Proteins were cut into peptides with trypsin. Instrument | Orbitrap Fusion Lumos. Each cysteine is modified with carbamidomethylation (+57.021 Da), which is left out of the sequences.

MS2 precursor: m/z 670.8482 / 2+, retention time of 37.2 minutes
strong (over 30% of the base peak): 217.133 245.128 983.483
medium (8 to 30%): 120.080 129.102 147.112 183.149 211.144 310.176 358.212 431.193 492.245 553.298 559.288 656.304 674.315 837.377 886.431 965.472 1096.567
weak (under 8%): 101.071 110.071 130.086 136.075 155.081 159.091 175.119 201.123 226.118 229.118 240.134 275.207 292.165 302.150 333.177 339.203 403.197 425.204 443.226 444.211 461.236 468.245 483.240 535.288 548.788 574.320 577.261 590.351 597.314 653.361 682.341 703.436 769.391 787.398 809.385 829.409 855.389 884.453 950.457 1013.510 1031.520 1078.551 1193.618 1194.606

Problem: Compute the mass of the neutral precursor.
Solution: Multiplying (m/z − 1.00728) by 2 gives a neutral mass of 1339.682 Da.

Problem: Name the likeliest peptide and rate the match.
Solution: FPLPGFEKDYK (0.99)

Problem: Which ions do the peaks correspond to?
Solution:
| m/z | ion |
|---|---|
| 120.08 | imm. F |
| 129.10 | y1-H2O |
| 130.09 | y1-NH3 |
| 136.08 | imm. Y |
| 147.11 | y1 |
| 155.08 | internal PG |
| 183.15 | internal PL-CO |
| 211.14 | internal PL |
| 217.13 | a2 |
| 245.13 | b2 |
| 292.17 | y2-H2O |
| 302.15 | internal PGF |
| 310.18 | y2 |
| 358.21 | b3 |
| 425.20 | y3 |
| 431.19 | internal PGFE |
| 483.24 | y8-H2O++ |
| 492.25 | y8++ |
| 535.29 | y4-H2O |
| 548.79 | y9++ |
| 553.30 | y4 |
| 559.29 | internal PGFEK |
| 597.31 | y10++ |
| 674.32 | internal PGFEKD |
| 682.34 | y5 |
| 829.41 | y6 |
| 886.43 | y7 |
| 965.47 | y8-H2O |
| 983.48 | y8 |
| 1013.51 | b9-H2O |
| 1031.52 | b9 |
| 1078.55 | y9-H2O |
| 1096.57 | y9 |
| 1193.62 | y10 |

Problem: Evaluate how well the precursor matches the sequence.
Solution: The expected m/z is 670.8479, making the error +0.5 ppm.

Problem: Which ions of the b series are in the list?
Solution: b2, b3 and b9.

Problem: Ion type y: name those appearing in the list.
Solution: y1, y2, y3, y4, y5, y6, y7, y8, y9 and y10.